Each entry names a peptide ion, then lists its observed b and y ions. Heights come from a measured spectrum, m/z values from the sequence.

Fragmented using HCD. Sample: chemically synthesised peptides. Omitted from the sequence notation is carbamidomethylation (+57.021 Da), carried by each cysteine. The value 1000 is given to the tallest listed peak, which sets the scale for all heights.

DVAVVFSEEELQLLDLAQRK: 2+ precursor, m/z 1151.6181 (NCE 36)
215.103 440 "b2"
286.140 1000 "b3"
303.214 30 "y2"
385.208 520 "b4"
431.272 50 "y3"
484.277 110 "b5"
502.310 90 "y4"
599.369 10 "y10++"
615.394 340 "y5"
631.345 30 "b6"
718.377 10 "b7"
730.421 120 "y6"
843.505 100 "y7"
909.983 10 "y15++"
956.589 150 "y8"
976.462 30 "b9"
1084.647 110 "y9"
1197.731 120 "y10"
1326.774 90 "y11"
1455.817 80 "y12"
1584.859 60 "y13"
1671.891 130 "y14"
1818.960 110 "y15"
1918.028 50 "y16"

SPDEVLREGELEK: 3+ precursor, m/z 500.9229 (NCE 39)
147.113 1000 "y1"
185.092 620 "b2"
276.155 330 "y2"
300.119 150 "b3"
389.239 190 "y3"
429.162 50 "b4"
430.727 40 "y7++"
487.269 160 "y8++"
518.282 20 "y4"
528.230 20 "b5"
536.803 260 "y9++"
575.304 90 "y5"
601.325 380 "y10++"
641.314 20 "b6"
658.838 880 "y11++"
704.346 80 "y6"
707.365 100 "y12++"
860.447 100 "y7"
973.531 160 "y8"
983.479 20 "b9"
1072.600 90 "y9"
1112.522 70 "b10"
1201.642 30 "y10"
1316.669 50 "y11"

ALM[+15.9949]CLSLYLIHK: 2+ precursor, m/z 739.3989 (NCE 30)
147.113 130 "y1"
185.128 370 "b2"
284.172 750 "y2"
332.164 110 "b3"
397.256 270 "y3"
492.194 90 "b4"
510.340 370 "y4"
647.338 550 "y10++"
673.403 230 "y5"
786.487 320 "y6"
873.519 1000 "y7"
986.603 580 "y8"
1146.634 760 "y9"

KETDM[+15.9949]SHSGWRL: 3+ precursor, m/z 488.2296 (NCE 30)
132.102 108 "y1"
258.145 68 "b2"
288.203 68 "y2"
311.131 14 "b5++"
378.201 243 "y6++"
421.717 81 "y7++"
423.177 162 "b7++"
466.693 81 "b8++"
474.219 149 "b4"
474.282 68 "y3"
495.235 311 "y8++"
531.304 446 "y4"
552.748 176 "y9++"
603.272 878 "y10++"
618.336 1000 "y5"
667.793 797 "y11++"
708.287 41 "b6"
755.395 149 "y6"
842.427 81 "y7"
1104.489 14 "y9"

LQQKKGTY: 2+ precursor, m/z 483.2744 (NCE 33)
182.081 661 "y1"
242.150 881 "b2"
283.129 119 "y2"
426.732 475 "y7++"
468.245 864 "y4"
596.340 576 "y5"
724.399 1000 "y6"
852.457 169 "y7"

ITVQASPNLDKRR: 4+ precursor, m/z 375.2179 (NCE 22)
175.119 20 "y1"
215.139 40 "b2"
230.161 100 "y3++"
300.179 80 "y7+++"
329.189 30 "y8+++"
401.238 40 "y6++"
428.577 10 "y11+++"
442.266 60 "b4"
449.764 1000 "y7++"
459.315 20 "y3"
493.281 100 "y8++"
513.303 70 "b5"
528.799 110 "y9++"
584.322 70 "b11++"
592.828 90 "y10++"

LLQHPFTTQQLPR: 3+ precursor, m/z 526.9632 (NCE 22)
175.119 30 "y1"
193.132 20 "y3++"
227.175 430 "b2"
257.161 60 "y4++"
272.172 350 "y2"
321.190 150 "y5++"
355.234 30 "b3"
368.711 50 "b6++"
371.714 160 "y6++"
385.256 420 "y3"
419.235 110 "b7++"
422.238 40 "y7++"
469.758 150 "b8++"
492.293 130 "b4"
513.314 1000 "y4"
533.788 310 "b9++"
544.298 260 "y9++"
597.817 270 "b10++"
612.828 110 "y10++"
641.373 410 "y5"
654.359 80 "b11++"
676.857 810 "y11++"
733.399 410 "y12++"
736.414 70 "b6"
742.421 120 "y6"
837.462 130 "b7"
843.468 60 "y7"
938.509 110 "b8"
1066.568 50 "b9"
1087.589 90 "y9"
1194.627 20 "b10"

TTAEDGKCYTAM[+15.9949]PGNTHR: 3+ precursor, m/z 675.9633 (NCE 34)
175.119 60 "y1"
203.103 160 "b2"
312.178 30 "y2"
341.175 150 "y6++"
413.226 30 "y3"
414.693 30 "y7++"
527.268 60 "y4"
564.237 60 "b10++"
584.290 100 "y5"
681.343 1000 "y6"
754.840 40 "y13++"
812.354 40 "y14++"
828.378 90 "y7"
863.356 60 "b8"
876.875 40 "y15++"
899.415 60 "y8"
912.394 90 "y16++"
1000.463 50 "y9"
1163.526 50 "y10"
1323.557 40 "y11"

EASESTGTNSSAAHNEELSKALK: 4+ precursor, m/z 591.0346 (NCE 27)
147.113 82 "y1"
201.087 271 "b2"
260.197 35 "y2"
288.119 71 "b3"
330.226 35 "y6++"
331.234 35 "y3"
390.216 12 "y10+++"
394.747 24 "y7++"
417.162 47 "b4"
437.574 35 "y12+++"
495.595 118 "y14+++"
504.194 24 "b5"
516.290 35 "y9++"
533.609 177 "y15+++"
546.361 82 "y5"
567.292 247 "y16+++"
584.820 141 "y10++"
586.299 553 "y17+++"
619.982 588 "y18+++"
648.992 706 "y19+++"
655.857 424 "y12++"
659.445 71 "y6"
662.263 35 "b7"
692.006 47 "y20+++"
699.373 765 "y13++"
721.017 94 "y21+++"
742.889 1000 "y14++"
799.910 824 "y15++"
850.434 271 "y16++"
878.945 765 "y17++"
917.530 35 "y8"
929.469 153 "y18++"
972.985 306 "y19++"
1031.573 71 "y9"
1168.632 24 "y10"

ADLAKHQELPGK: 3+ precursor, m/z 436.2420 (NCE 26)
147.113 100 "y1"
187.071 250 "b2"
204.134 80 "y2"
300.155 90 "b3"
301.187 590 "y3"
318.677 20 "b6++"
336.190 40 "y6++"
371.193 30 "b4"
382.706 30 "b7++"
404.719 220 "y7++"
414.271 120 "y4"
447.227 80 "b8++"
468.767 230 "y8++"
503.769 70 "b9++"
504.285 800 "y9++"
543.314 80 "y5"
560.827 1000 "y10++"
580.807 50 "b11++"
618.341 790 "y11++"
636.346 50 "b6"
671.372 110 "y6"
808.431 210 "y7"
936.526 50 "y8"
1006.532 30 "b9"
1007.563 20 "y9"

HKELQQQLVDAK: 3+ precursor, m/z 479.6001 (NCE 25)
147.113 110 "y1"
218.150 880 "y2"
266.161 30 "b2"
318.677 80 "b5++"
333.177 100 "y3"
337.198 10 "y6++"
382.706 120 "b6++"
395.204 20 "b3"
401.227 30 "y7++"
432.245 180 "y4"
446.735 140 "b7++"
465.256 20 "y8++"
503.277 170 "b8++"
508.288 40 "b4"
545.329 300 "y5"
552.812 70 "b9++"
610.325 1000 "b10++"
636.346 100 "b5"
645.844 40 "b11++"
650.367 50 "y11++"
673.388 190 "y6"
764.405 60 "b6"
801.446 120 "y7"
892.464 30 "b7"

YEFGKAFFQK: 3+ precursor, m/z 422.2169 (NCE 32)
147.113 790 "y1"
275.171 310 "y2"
293.113 390 "b2"
384.724 170 "y6++"
413.235 260 "y7++"
422.240 710 "y3"
486.769 250 "y8++"
551.290 320 "y9++"
569.308 440 "y4"
640.345 1000 "y5"
768.440 230 "y6"
825.462 600 "y7"

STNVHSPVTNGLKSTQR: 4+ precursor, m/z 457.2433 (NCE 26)
175.119 70 "y1"
189.087 200 "b2"
270.132 20 "b5++"
310.180 20 "y5++"
313.648 20 "b6++"
395.233 50 "y7++"
400.895 180 "y11+++"
429.905 50 "y12+++"
452.254 70 "y8++"
475.592 310 "y13+++"
491.257 150 "y4"
502.778 240 "y9++"
508.614 140 "y14+++"
539.257 30 "b5"
546.629 1000 "y15+++"
552.312 70 "y10++"
580.311 600 "y16+++"
600.838 620 "y11++"
619.352 70 "y5"
644.354 370 "y12++"
712.884 210 "y13++"
903.501 20 "y8"

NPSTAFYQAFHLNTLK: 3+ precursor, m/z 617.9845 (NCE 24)
147.113 70 "y1"
212.103 280 "b2"
260.197 20 "y2"
299.135 40 "b3"
361.245 10 "y3"
363.219 60 "y6++"
400.183 20 "b4"
436.753 40 "y7++"
471.220 30 "b5"
472.272 90 "y8++"
475.287 30 "y4"
536.301 160 "y9++"
588.372 60 "y5"
617.833 640 "y10++"
691.367 1000 "y11++"
725.430 110 "y6"
726.885 610 "y12++"
777.409 530 "y13++"
796.878 10 "b14++"
820.925 600 "y14++"
869.452 90 "y15++"
872.499 90 "y7"
943.536 70 "y8"
980.447 20 "b9"
1071.595 30 "y9"
1234.658 30 "y10"